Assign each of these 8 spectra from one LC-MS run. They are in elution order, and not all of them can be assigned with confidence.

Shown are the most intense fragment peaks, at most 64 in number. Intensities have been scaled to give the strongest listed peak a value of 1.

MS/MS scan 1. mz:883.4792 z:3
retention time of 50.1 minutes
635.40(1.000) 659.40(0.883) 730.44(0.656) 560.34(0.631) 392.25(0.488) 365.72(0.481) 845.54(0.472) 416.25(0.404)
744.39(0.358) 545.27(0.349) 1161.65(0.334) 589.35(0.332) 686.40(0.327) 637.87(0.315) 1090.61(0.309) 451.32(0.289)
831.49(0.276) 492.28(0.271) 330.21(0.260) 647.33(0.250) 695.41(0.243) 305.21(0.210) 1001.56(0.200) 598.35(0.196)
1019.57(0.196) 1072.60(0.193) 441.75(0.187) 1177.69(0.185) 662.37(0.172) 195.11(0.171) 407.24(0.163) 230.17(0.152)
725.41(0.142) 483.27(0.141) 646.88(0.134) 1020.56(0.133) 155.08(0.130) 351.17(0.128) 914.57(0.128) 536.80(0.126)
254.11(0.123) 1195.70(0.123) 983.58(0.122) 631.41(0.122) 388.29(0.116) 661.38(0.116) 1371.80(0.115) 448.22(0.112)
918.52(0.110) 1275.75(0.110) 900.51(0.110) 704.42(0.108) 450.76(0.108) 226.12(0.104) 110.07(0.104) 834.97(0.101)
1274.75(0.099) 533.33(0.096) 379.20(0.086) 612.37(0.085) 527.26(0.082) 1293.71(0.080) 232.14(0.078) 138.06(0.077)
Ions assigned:
195.11 PP internal
305.21 intact tag
379.20 PPPS internal
392.25 b1
451.32 y1
560.34 b3
598.35 y9-H3PO4 2+
631.41 a4
635.40 y3
646.88 y10-H3PO4 2+
659.40 b4
695.41 y11-H3PO4 2+
730.44 b5
744.39 y11 2+
831.49 b6
845.54 y5
900.51 b7-H2O
914.57 y6-H3PO4
918.52 b7
1001.56 b8-H2O
1019.57 b8
1072.60 b9-H2O
1090.61 b9
1161.65 b10
1195.70 y9-H3PO4
Putative peptide: (tmtpro)-SPAVATSTAAPPPPSS(ph)PLPSK(tmtpro) (95%) / (tmtpro)-SPAVATSTAAPPPPS(ph)SPLPSK(tmtpro) (5%)
The site of the modification is ambiguous.
Molecular formula: C103[13C]14H193N24[15N]4O38P | Calculated mass: 2647.4119 Da | Source protein: Ubiquitin-associated protein 2-like (UBAP2L, Q14157) | Protein positions: 439-459 | Species: Homo sapiens | Precursor neutral mass: 2647.416 Da | Order not fixed by the main ion series: P2-A3, P11-S16, P17-L18, P19-S20

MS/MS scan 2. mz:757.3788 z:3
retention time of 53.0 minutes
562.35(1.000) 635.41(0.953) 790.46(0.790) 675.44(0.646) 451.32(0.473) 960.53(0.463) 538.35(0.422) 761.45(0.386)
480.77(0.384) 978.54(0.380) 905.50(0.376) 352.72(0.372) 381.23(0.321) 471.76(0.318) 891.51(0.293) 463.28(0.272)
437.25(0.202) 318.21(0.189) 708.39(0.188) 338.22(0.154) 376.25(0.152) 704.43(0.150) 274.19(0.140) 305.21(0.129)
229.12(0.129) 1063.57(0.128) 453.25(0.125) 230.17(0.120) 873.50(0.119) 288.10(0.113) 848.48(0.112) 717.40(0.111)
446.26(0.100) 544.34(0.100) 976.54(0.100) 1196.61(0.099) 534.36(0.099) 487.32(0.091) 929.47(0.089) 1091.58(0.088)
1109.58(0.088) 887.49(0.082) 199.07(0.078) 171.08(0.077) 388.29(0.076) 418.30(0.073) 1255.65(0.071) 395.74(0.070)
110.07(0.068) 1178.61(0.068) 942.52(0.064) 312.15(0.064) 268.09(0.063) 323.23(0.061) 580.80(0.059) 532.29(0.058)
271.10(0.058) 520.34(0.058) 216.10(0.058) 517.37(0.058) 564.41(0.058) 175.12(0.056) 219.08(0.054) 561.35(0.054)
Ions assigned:
216.10 SAG internal
219.08 SM internal
229.12 LD internal
305.21 intact tag
318.21 y3 2+
352.72 y4-H3PO4 2+
376.25 b1
381.23 y5-H3PO4 2+
451.32 y1
453.25 y7-H3PO4 2+
463.28 b2
520.34 y2-H2O
532.29 y9-H3PO4 2+
534.36 a3
538.35 y2
544.34 b3-H2O
562.35 b3
635.41 y3
675.44 b4
704.43 y4-H3PO4
761.45 y5-H3PO4
790.46 b5
848.48 y6-H3PO4
873.50 b6-H2O
891.51 b6
905.50 y7-H3PO4
960.53 b7-H2O
976.54 y8-H3PO4
978.54 b7
1063.57 y9-H3PO4
1091.58 b8-H2O
1109.58 b8
1178.61 b9-H2O
1196.61 b9
Putative peptide: (tmtpro)-ASVLDTSMSAGSGS(ph)PSK(tmtpro) (99%)
Molecular formula: C79[13C]14H159N20[15N]4O36PS | Calculated mass: 2269.1158 Da | Source protein: LIM and calponin homology domains-containing protein 1 (LIMCH1, Q9UPQ0) | Protein positions: 510-526 | Species: Homo sapiens | Precursor neutral mass: 2269.115 Da | Order not fixed by the main ion series: A10-S14

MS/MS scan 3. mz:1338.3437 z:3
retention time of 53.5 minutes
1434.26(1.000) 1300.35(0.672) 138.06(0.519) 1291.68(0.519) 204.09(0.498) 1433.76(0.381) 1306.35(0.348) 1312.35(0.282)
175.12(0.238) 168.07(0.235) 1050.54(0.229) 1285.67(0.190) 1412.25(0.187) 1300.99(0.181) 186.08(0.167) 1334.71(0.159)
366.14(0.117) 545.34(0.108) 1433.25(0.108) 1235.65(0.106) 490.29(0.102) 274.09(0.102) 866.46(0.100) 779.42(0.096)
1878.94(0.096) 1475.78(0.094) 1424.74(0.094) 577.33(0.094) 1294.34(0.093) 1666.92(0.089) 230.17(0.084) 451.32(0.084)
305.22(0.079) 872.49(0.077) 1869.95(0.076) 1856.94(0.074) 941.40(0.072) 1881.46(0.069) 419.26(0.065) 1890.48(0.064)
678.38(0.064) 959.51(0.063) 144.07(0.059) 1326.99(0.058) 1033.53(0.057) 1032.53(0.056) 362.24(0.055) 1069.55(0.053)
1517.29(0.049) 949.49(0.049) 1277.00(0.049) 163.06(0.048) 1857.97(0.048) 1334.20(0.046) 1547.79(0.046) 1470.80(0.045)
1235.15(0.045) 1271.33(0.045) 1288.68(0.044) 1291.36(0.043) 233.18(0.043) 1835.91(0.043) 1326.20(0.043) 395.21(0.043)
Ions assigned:
175.12 y1
305.22 intact tag
362.24 b1
419.26 b2
490.29 b3
545.34 y5
577.33 b4
678.38 b5
779.42 b6
866.46 b7
872.49 y8
949.49 b8-H2O
959.51 y9
1050.54 b9-H3PO4
1235.15 y24 2+
1235.65 y24 2+ isotope
1285.67 y25 2+
1334.20 y26 2+
1424.74 y28-NH3 2+
1433.25 y28 2+
Putative peptide: (tmtpro)-GGASTTSTT(ph)PTPTPSSTSTSRPVPTAQLSPTEISAVR (60%) / (tmtpro)-GGASTTST(ph)TPTPTPSSTSTSRPVPTAQLSPTEISAVR (15%) / (tmtpro)-GGASTTSTTPT(ph)PTPSSTSTSRPVPTAQLSPTEISAVR (5%)
The site of the modification is ambiguous.
Source protein: Nucleolar protein 4-like (NOL4L, Q96MY1) | Protein positions: 372-408 | Species: Homo sapiens | Precursor neutral mass: 4012.009 Da

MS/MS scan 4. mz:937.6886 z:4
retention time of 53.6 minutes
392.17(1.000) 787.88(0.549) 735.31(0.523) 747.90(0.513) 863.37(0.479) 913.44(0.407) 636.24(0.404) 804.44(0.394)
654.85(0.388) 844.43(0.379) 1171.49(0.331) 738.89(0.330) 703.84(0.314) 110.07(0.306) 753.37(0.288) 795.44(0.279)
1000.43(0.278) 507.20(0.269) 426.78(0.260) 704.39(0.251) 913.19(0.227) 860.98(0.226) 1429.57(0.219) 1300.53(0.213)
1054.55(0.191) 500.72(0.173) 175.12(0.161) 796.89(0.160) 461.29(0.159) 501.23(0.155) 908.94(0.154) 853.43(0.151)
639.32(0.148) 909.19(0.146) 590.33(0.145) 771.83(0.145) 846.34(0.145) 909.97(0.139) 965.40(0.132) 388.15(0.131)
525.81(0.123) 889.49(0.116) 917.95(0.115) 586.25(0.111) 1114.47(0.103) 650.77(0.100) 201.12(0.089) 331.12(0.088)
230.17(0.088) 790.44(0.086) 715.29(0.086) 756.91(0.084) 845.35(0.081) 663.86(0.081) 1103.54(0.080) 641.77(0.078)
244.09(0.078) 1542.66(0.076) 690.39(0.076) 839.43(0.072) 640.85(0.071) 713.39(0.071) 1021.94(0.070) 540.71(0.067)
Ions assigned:
110.07 H immonium
175.12 y1
201.12 SL internal
244.09 QD internal
331.12 SQD internal
388.15 GSQD internal
392.17 y3
426.78 b2 2+
461.29 b3-H3PO4 2+
500.72 y8 2+
507.20 y4
525.81 b4-H3PO4 2+
586.25 y10 2+
590.33 b5-H3PO4 2+
636.24 y5
639.32 b5 2+
641.77 y11-H2O 2+
650.77 y11 2+
654.85 b6-H3PO4 2+
703.84 b6 2+
715.29 y12 2+
735.31 y6
747.90 b8-H3PO4 2+
753.37 b7 2+
771.83 y13 2+
787.88 b8-H2O 2+
796.89 b8 2+
804.44 b9-H3PO4 2+
844.43 b9-H2O 2+
845.35 y7-H2O
846.34 y7-NH3
853.43 b9 2+
860.98 b10-H3PO4 2+
863.37 y7
889.49 b11-H3PO4 2+
909.97 b10 2+
913.19 prec-H3PO4 4+
913.44 prec-H3PO4 4+ isotope
965.40 y17 2+
1000.43 y8
1021.94 y18 2+
1054.55 b14-H3PO4 2+
1103.54 b14 2+
1114.47 y9
1171.49 y10
1300.53 y11
1429.57 y12
1542.66 y13
Putative peptide: (tmtpro)-K(tmtpro)DS(ph)EEEVSLLGSQDIEEGNHQVEDGC(cam)R (99%)
Molecular formula: C138[13C]14H246N39[15N]4O62PS | Calculated mass: 3746.7228 Da | Source protein: V-type proton ATPase 116 kDa subunit a 2 (ATP6V0A2, Q9Y487) | Protein positions: 693-719 | Species: Homo sapiens | Precursor neutral mass: 3746.725 Da | Order not fixed by the main ion series: K1-D2, S3-E5, G11-D14, G25-C26

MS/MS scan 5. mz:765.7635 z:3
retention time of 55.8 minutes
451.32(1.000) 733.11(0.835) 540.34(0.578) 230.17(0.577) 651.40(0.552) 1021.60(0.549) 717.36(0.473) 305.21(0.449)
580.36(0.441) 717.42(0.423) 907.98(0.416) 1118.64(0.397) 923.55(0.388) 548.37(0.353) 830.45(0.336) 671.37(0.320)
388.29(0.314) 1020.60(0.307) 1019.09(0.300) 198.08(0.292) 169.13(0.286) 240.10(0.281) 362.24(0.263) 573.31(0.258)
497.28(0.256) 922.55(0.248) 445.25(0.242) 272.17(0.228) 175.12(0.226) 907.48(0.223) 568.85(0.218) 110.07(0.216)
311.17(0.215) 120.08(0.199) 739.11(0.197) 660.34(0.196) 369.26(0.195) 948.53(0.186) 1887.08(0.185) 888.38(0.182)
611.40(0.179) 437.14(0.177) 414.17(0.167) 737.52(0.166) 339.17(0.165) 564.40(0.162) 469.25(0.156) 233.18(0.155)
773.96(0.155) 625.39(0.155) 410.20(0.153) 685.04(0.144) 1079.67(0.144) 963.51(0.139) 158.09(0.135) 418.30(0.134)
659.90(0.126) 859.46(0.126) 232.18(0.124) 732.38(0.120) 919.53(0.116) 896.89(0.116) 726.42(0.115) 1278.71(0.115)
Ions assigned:
305.21 intact tag
369.26 b1 2+
451.32 y1
540.34 b4 2+
568.85 b5 2+
580.36 y2
625.39 b6 2+
651.40 y3
659.90 b7-H3PO4 2+
717.42 b8-H3PO4 2+
733.11 prec-H3PO4 3+
737.52 b1
773.96 b9-H3PO4 2+
948.53 y6-H3PO4
1079.67 b4
1118.64 y8-H3PO4
Putative peptide: (tmtpro)-K(tmtpro)VQDGLS(ph)DIAEK(tmtpro) (99%)
Molecular formula: C79[13C]21H171N18[15N]6O33P | Calculated mass: 2294.2705 Da | Source protein: Transcriptional regulator ATRX (ATRX, P46100) | Protein positions: 956-967 | Species: Homo sapiens | Precursor neutral mass: 2294.269 Da | Order not fixed by the main ion series: V2-D4, S7-I9

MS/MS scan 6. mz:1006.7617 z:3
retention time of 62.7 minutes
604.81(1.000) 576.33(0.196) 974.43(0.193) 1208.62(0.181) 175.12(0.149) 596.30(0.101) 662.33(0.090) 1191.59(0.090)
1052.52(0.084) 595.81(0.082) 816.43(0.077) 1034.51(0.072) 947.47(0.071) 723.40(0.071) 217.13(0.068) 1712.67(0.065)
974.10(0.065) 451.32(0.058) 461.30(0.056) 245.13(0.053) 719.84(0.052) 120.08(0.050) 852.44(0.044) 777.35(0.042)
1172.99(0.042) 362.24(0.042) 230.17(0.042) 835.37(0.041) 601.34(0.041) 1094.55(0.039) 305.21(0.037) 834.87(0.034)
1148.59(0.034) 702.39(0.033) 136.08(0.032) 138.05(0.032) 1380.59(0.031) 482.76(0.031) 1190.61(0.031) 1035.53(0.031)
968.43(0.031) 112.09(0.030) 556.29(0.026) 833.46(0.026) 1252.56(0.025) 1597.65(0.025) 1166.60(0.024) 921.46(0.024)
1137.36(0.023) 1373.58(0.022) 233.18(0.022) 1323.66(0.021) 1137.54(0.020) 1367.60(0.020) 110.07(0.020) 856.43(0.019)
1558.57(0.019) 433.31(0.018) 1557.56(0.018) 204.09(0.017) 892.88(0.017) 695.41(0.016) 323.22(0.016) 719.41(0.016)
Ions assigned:
112.09 R-NH3 immonium
120.08 F immonium
175.12 y1
217.13 PF-CO internal
245.13 PF internal
305.21 intact tag
362.24 b1
433.31 a2
461.30 b2
482.76 y8 2+
556.29 y9 2+
576.33 b3
595.81 y10-H2O 2+
596.30 y10-NH3 2+
601.34 y5-NH3
604.81 y10 2+
662.33 y11 2+
695.41 a4
702.39 y6-NH3
719.41 y6
719.84 y12 2+
723.40 b4
777.35 y13 2+
816.43 y7-NH3
833.46 y7
834.87 y14 2+
835.37 y14 2+ isotope
852.44 b5
921.46 b6-H3PO4
947.47 y8-NH3
974.10 prec-H3PO4 3+
974.43 prec-H3PO4 3+ isotope
1094.55 y9-NH3
1137.54 b8-H3PO4
1172.99 y20-H3PO4 2+
1190.61 y10-H2O
1191.59 y10-NH3
1208.62 y10
1252.56 b9-H3PO4
1323.66 y11
1367.60 b10-H3PO4
1373.58 b22-H3PO4 2+
1597.65 b12-H3PO4
1712.67 b13-H3PO4
Putative peptide: (tmtpro)-GVDFES(ph)SEDDDDDPFMNTSSLRR (60%) / (tmtpro)-GVDFESS(ph)EDDDDDPFMNTSSLRR (40%)
The site of the modification is ambiguous.
Source protein: Double-strand break repair protein MRE11 (MRE11, P49959) | Protein positions: 683-705 | Species: Homo sapiens | Precursor neutral mass: 3017.263 Da

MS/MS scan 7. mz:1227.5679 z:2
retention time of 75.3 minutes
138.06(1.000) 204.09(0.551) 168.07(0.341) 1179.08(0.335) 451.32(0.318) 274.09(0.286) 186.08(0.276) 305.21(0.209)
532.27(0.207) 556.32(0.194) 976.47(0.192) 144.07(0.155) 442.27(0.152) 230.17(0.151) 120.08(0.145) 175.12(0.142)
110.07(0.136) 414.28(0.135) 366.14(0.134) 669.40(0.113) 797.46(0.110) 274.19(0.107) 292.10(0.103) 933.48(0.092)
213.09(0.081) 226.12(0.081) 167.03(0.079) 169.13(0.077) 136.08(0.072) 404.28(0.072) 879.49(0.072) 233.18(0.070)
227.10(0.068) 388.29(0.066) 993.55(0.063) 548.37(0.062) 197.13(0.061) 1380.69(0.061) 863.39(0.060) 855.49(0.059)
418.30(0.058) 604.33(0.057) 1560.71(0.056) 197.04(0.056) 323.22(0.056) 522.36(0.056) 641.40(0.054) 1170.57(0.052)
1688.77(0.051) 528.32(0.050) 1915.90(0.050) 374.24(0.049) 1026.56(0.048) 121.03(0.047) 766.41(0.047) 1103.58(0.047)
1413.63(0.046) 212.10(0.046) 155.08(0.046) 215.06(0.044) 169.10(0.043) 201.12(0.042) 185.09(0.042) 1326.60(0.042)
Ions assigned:
110.07 H immonium
120.08 F immonium
175.12 y1
274.19 y2
305.21 intact tag
414.28 a1
442.27 b1
528.32 a2
532.27 y4
556.32 b2
641.40 a3
669.40 b3
797.46 b4
863.39 y7-H3PO4
976.47 y8-H3PO4
1380.69 b9
Putative peptide: (tmtpro)-HNIQFSSFDIFS(ph)DEEVR (99%)
Molecular formula: C100[13C]7H158N25[15N]2O37P | Calculated mass: 2453.1225 Da | Source protein: Glutaredoxin-3 (GLRX3, O76003) | Protein positions: 172-188 | Species: Homo sapiens | Precursor neutral mass: 2453.121 Da | Order not fixed by the main ion series: F5-D9, I10-D13

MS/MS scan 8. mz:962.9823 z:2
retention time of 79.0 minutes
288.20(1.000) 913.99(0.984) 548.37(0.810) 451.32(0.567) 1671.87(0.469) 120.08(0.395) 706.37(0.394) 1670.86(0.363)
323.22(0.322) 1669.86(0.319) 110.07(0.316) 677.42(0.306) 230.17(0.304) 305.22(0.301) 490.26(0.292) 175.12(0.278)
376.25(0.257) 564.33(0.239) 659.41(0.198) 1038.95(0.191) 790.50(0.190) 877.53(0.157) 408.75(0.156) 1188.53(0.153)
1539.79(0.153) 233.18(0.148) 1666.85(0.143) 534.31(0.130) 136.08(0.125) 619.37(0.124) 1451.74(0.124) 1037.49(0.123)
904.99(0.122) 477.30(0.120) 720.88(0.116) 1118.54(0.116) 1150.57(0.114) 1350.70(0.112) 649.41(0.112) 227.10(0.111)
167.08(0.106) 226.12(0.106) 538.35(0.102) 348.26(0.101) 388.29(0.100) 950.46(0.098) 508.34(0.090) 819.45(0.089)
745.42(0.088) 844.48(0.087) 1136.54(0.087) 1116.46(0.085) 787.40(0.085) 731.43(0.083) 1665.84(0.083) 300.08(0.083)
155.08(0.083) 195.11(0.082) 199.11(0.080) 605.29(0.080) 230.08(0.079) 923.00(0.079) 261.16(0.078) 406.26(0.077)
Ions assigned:
136.08 Y immonium
175.12 y1
288.20 y2
305.22 intact tag
348.26 a1
376.25 b1
477.30 b2
490.26 y4
564.33 b3
605.29 y5
659.41 b4-H2O
677.42 b4
787.40 y7-H3PO4
790.50 b5
877.53 b6
913.99 prec-H3PO4 2+
950.46 y8-H3PO4
1037.49 y9-H3PO4
1150.57 y10-H3PO4
1350.70 y12-H3PO4
1451.74 y13-H3PO4
1539.79 b12-H3PO4
Putative peptide: (tmtpro)-ATSILSYLS(ph)DSDLR (99%)
Molecular formula: C74[13C]7H135N18[15N]2O31P | Calculated mass: 1923.9515 Da | Source protein: RIPOR family member 3 (RIPOR3, Q96MK2) | Protein positions: 376-389 | Species: Homo sapiens | Precursor neutral mass: 1923.950 Da | Order not fixed by the main ion series: Y7-S9, S11-D12

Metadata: Sampled organism(s): Homo sapiens. Experimental condition: strain: HEC-50B; material: cells; time: 12 days culture; extract: phosphopeptides (Fe-NTA enrichment); mixed conditions: wild type and MAPK14 knockout, 2D monolayer and 3D spheroid; fraction: 4. Proteins were digested with trypsin. Which instrument and fragmentation? Orbitrap Exploris 480 and HCD.